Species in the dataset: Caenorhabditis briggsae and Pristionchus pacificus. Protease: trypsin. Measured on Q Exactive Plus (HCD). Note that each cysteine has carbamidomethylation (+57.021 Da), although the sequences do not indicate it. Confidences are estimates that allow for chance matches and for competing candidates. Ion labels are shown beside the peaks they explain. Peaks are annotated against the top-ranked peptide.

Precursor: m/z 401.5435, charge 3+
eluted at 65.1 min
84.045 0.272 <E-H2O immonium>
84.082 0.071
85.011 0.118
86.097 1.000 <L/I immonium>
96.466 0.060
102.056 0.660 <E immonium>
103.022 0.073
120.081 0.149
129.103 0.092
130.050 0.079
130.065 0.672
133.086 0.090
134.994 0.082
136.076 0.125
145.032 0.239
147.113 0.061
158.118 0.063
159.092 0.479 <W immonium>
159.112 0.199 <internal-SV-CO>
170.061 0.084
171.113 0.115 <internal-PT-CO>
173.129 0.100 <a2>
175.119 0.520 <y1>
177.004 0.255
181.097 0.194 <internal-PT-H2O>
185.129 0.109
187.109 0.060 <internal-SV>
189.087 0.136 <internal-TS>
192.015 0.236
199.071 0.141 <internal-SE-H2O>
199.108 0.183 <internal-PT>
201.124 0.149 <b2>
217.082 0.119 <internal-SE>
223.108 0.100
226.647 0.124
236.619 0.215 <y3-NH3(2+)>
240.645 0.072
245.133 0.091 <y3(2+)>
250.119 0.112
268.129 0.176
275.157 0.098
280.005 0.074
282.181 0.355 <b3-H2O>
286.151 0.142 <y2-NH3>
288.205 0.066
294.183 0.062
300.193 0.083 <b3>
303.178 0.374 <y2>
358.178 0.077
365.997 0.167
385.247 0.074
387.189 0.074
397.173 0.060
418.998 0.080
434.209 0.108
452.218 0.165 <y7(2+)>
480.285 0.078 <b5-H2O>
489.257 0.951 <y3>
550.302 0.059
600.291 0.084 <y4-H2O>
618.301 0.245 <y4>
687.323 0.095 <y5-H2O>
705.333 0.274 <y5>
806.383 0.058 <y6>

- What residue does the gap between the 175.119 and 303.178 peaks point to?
  Delta = 128.059; match: glutamine (Q) (residue mass 128.059).

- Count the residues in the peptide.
  Residue count: 10.

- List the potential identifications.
  - LSVPTSEWQR	secure